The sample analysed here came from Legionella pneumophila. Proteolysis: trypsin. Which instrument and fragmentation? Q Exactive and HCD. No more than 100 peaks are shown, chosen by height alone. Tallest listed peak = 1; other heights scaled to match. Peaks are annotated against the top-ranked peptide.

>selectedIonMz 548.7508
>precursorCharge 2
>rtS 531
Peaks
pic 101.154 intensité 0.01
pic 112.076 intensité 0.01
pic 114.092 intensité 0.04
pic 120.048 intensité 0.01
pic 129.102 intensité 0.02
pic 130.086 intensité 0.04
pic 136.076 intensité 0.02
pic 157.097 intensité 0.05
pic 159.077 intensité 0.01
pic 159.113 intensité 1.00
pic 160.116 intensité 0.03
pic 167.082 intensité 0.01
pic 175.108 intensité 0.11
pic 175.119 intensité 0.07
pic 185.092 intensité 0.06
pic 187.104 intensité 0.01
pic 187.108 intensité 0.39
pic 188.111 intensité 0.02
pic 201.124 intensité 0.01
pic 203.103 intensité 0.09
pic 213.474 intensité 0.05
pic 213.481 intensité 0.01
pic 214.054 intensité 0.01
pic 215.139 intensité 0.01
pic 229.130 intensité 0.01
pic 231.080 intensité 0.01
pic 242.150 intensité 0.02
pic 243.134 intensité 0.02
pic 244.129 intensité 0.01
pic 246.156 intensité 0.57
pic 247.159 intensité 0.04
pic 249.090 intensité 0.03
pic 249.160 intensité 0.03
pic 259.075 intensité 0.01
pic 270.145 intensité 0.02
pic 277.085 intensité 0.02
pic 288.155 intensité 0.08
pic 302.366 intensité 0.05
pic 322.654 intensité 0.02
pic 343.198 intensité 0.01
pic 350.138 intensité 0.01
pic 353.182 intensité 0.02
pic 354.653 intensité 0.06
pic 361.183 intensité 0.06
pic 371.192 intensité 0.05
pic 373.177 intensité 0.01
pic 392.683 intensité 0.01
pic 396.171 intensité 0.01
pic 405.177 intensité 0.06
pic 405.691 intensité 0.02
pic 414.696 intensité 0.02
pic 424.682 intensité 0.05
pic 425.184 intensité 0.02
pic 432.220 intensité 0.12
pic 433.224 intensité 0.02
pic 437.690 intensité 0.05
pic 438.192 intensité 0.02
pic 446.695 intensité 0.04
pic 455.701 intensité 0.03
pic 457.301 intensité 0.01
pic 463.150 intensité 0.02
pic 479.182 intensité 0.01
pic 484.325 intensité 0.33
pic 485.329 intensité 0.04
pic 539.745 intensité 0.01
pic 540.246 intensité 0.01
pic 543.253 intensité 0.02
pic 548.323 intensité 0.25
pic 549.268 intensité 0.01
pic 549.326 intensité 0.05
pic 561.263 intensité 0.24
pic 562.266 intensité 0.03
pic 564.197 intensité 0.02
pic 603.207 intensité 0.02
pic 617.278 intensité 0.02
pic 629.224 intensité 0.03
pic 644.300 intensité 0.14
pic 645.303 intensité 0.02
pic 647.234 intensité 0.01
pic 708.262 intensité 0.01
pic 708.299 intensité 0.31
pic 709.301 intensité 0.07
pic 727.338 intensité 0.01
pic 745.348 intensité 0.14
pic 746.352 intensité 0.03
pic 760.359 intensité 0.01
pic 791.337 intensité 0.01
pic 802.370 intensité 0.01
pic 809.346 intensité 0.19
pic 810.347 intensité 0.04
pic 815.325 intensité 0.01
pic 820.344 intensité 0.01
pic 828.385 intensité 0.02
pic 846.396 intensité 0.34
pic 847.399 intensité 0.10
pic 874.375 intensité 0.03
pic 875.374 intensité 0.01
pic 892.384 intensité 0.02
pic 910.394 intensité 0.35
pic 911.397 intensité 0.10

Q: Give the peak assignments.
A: 175.12 is y1+ +R, 246.16 is y2+ +A, 361.18 is y3+ +D, 432.22 is y4+ +A, 561.26 is y5+ +E, 708.30 is y6+ +M(+15.99), 354.65 is y6++, 809.35 is y7+ +T, 405.18 is y7++, 910.39 is y8+ +T, 455.70 is y8++, 187.11 is b2+ +SV, 288.16 is b3+ +T, 229.13 is y2-NH3+, 543.25 is y5-H2O+, 644.30 is y6-CH4SO+, 322.65 is y6-CH4SO++, 745.35 is y7-CH4SO+, 791.34 is y7-H2O+, 373.18 is y7-CH4SO++, 396.17 is y7-H2O++, 846.40 is y8-CH4SO+, 892.38 is y8-H2O+, 446.70 is y8-H2O++, 270.15 is b3-H2O+, 371.19 is b4-H2O+, 159.11 is a2+, 539.75 is p-H2O++, 175.11 is internal TT-CO, 185.09 is internal TT-H2O, 201.12 is internal VT, 203.10 is internal TT, 231.08 is internal TM(+15.99)-H2O, 249.09 is internal TM(+15.99), 259.08 is internal M(+15.99)E-H2O, 277.09 is internal M(+15.99)E, 350.14 is internal TTM(+15.99), 463.15 is internal M(+15.99)EAD, 479.18 is internal TTM(+15.99)E, 160.12 is a2+ M+1, 188.11 is b2+ M+1, 247.16 is y2+ M+1, 433.22 is y4+ M+1, 540.25 is p-H2O++ M+1, 562.27 is y5+ M+1, 645.30 is y6-CH4SO+ M+1, 709.30 is y6+ M+1, 746.35 is y7-CH4SO+ M+1, 810.35 is y7+ M+1, 847.40 is y8-CH4SO+ M+1, 911.40 is y8+ M+1

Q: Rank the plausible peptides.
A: SVTTM(+15.99)EADAR (firm, 99%)

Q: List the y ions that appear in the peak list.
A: y1, y2, y3, y4, y5, y6, y7 and y8.

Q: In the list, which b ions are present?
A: b2 and b3.

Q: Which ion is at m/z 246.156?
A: At m/z 246.156: y2+, corresponding to the last 2 residues (AR), charge 1+.

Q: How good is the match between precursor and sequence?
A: Compared with the calculated m/z (548.7506), the error amounts to +0.4 ppm.